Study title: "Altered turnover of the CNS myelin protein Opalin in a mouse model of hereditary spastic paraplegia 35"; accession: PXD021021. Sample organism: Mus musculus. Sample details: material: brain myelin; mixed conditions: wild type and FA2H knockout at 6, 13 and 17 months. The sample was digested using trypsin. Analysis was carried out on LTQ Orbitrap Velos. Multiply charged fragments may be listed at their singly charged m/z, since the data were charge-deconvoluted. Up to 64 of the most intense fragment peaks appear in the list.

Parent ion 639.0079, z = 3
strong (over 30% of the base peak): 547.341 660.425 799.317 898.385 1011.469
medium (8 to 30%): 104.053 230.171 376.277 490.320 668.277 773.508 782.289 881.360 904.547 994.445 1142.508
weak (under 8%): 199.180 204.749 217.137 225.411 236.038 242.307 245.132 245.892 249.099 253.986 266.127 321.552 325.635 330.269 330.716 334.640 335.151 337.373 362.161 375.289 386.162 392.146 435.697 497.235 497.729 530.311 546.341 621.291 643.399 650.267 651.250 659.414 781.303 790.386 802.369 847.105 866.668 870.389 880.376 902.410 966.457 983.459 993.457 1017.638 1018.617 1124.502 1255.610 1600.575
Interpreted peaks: 376.277: y1, 490.320: y2, 547.341: y3, 660.425: y4, 330.716: y4++, 773.508: y5, 904.547: y6, 1017.638: y7, 266.127: b2, 668.277: b6, 334.640: b6++, 799.317: b7, 898.385: b8, 1011.469: b9, 1142.508: b10, 530.311: y3-NH3, 643.399: y4-NH3, 249.099: b2-NH3, 335.151: b3-H2O, 650.267: b6-H2O, 651.250: b6-NH3, 325.635: b6-H2O++, 781.303: b7-H2O, 782.289: b7-NH3, 880.376: b8-H2O, 881.360: b8-NH3, 993.457: b9-H2O, 994.445: b9-NH3, 497.235: b9-H2O++, 497.729: b9-NH3++, 1124.502: b10-H2O, 870.389: a8, 217.137: IM-CO internal, 245.132: IM internal, 104.053: immonium M, 230.171: whole tag
Shortlist:
* QHSNSNMVIMLIGNK[TMT6plex] (very high, 99%)
Mods: a TMT 6/10/11-plex tag on K15
Theoretical neutral mass: 1914.0018 Da
Error: +0.0 ppm
Explained intensity: 91%
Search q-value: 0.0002
Protein match: Ras-related protein Rab-2A (Rab2a, P53994)
Measured neutral mass: 1914.002 Da